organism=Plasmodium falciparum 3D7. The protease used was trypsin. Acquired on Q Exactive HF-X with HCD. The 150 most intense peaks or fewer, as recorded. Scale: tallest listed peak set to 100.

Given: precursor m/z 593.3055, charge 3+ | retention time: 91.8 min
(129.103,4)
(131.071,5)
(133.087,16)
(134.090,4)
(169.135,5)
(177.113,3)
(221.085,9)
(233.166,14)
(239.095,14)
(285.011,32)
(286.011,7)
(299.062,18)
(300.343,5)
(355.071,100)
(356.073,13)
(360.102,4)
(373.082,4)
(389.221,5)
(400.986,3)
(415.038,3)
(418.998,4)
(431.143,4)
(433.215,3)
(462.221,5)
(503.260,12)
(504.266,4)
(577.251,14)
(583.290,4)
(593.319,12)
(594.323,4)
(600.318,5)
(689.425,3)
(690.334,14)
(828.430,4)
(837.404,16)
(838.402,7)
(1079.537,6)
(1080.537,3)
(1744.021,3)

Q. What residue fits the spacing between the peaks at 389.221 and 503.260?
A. That is a gap of 114.039, so it matches asparagine (N) (residue mass 114.043).

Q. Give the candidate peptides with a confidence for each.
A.
  FLQNPVEIFIDDEAK (confident, 99%)

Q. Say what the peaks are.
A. y4 462.22, y5 577.25, y6 690.33, y7 837.40, y9 1079.54, b3 389.22, b4 503.26, b5 600.32, b7 828.43, y1-H2O 129.10, b5-NH3 583.29, a2 233.17, internal DDEA 431.14, b4 isotope 504.27, y7 isotope 838.40, y9 isotope 1080.54

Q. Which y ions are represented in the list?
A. y4, y5, y6, y7 and y9.